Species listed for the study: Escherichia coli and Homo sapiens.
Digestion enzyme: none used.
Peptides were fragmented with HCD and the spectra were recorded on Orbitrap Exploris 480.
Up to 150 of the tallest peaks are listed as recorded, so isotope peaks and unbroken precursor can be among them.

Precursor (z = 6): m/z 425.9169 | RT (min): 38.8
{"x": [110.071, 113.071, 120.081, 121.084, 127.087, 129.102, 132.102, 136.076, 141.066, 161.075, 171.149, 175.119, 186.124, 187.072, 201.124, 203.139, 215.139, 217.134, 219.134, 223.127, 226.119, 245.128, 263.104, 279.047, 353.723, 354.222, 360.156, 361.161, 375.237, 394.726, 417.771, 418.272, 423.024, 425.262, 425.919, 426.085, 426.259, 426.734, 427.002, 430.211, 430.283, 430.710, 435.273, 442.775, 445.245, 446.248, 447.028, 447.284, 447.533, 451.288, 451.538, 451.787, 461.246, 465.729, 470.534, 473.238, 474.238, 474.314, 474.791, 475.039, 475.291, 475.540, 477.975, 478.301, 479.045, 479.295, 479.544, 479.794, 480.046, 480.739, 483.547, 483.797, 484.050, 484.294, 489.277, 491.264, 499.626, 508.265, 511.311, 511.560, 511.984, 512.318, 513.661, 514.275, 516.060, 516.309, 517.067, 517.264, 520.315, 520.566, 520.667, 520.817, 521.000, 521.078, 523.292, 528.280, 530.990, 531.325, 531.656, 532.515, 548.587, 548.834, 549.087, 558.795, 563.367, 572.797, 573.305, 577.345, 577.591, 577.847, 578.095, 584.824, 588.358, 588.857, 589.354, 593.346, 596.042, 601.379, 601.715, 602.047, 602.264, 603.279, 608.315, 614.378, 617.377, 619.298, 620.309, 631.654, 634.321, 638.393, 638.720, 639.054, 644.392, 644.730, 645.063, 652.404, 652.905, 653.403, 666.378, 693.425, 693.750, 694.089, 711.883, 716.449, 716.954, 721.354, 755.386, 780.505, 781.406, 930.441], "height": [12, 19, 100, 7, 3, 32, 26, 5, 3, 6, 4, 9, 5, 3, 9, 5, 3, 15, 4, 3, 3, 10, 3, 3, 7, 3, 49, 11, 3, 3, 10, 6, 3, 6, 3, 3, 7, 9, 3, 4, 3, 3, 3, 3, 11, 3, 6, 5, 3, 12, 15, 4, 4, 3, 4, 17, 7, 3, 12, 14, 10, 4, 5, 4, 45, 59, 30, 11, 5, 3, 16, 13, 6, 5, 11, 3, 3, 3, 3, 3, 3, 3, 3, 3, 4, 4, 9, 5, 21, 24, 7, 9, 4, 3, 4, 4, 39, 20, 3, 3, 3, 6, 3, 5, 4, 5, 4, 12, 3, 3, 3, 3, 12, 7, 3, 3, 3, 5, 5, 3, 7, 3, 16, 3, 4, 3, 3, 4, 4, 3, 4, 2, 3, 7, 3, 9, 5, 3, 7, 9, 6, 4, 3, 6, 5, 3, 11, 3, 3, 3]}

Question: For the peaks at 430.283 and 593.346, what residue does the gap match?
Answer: Delta = 163.063; match: tyrosine (Y) (residue mass 163.063).

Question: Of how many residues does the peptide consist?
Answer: 20 residues.

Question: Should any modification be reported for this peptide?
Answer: Modifications to report: none.

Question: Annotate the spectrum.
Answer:
m/z 175.12: y1
m/z 430.28: y3
m/z 593.35: y4
m/z 353.72: y5++
m/z 417.77: y6++
m/z 474.31: y7++
m/z 588.36: y9++
m/z 652.40: y10++
m/z 435.27: y10+++
m/z 716.45: y11++
m/z 477.98: y11+++
m/z 780.51: y12++
m/z 520.67: y12+++
m/z 563.37: y13+++
m/z 601.38: y14+++
m/z 644.39: y15+++
m/z 693.43: y16+++
m/z 245.13: b2
m/z 360.16: b3
m/z 473.24: b4
m/z 620.31: b5
m/z 217.13: a2
m/z 445.25: a4
m/z 425.92: p^6
m/z 120.08: imm. F
m/z 136.08: imm. Y
m/z 121.08: imm. F 13C
m/z 354.22: y5++ 13C
m/z 361.16: b3 13C
m/z 418.27: y6++ 13C
m/z 426.09: p^6 13C
m/z 446.25: a4 13C
m/z 474.24: b4 13C
m/z 521.00: y12+++ 13C
m/z 588.86: y9++ 13C
m/z 589.35: y9++ 13C2
m/z 601.72: y14+++ 13C
m/z 602.05: y14+++ 13C2
m/z 652.91: y10++ 13C
m/z 653.40: y10++ 13C2
m/z 716.95: y11++ 13C

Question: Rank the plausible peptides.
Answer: PFDLFENKKKKNNIKLYVRR, probability 0.99

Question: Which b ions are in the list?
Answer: b2, b3, b4 and b5.